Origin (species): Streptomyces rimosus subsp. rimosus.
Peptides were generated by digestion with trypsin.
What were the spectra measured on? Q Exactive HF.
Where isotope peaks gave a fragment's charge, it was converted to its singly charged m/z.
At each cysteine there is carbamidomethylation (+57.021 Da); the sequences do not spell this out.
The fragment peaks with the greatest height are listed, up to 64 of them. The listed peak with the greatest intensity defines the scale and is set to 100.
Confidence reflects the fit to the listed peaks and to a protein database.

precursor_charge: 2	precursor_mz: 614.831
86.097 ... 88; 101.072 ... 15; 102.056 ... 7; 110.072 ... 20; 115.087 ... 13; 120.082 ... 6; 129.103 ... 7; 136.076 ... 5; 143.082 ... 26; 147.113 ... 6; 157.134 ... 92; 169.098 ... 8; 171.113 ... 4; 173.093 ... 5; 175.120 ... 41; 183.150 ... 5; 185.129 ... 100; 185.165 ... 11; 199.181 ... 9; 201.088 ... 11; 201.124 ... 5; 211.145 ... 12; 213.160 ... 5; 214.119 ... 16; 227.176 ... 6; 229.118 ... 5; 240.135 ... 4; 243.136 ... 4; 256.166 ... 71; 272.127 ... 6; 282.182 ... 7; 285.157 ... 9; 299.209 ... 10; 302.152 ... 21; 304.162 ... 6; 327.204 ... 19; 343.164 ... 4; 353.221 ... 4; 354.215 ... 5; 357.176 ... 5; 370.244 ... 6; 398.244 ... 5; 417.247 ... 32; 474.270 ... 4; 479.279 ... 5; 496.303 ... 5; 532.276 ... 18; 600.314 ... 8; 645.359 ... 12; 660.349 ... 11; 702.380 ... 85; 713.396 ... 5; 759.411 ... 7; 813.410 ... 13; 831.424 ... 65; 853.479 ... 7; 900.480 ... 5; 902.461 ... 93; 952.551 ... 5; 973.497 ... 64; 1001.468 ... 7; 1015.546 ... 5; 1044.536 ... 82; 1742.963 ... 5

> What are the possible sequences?
ALAAAEGLDLER (0.99)

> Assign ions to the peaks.
* 175.120 = y1
* 304.162 = y2
* 417.247 = y3
* 532.276 = y4
* 645.359 = y5
* 702.380 = y6
* 831.424 = y7
* 902.461 = y8
* 973.497 = y9
* 1044.536 = y10
* 185.129 = b2
* 256.166 = b3
* 327.204 = b4
* 398.244 = b5
* 813.410 = y7-H2O
* 157.134 = a2
* 299.209 = a4
* 370.244 = a5
* 115.087 = AA-CO internal
* 143.082 = AA internal
* 171.113 = GL internal
* 173.093 = AE-CO internal
* 201.088 = AE internal
* 201.124 = LD-CO internal
* 214.119 = AAA internal
* 229.118 = LD internal
* 243.136 = LE internal
* 272.127 = AAE internal
* 343.164 = AAAE internal
* 86.097 = imm L/I
* 102.056 = imm E

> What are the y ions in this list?
y1, y2, y3, y4, y5, y6, y7, y8, y9 and y10.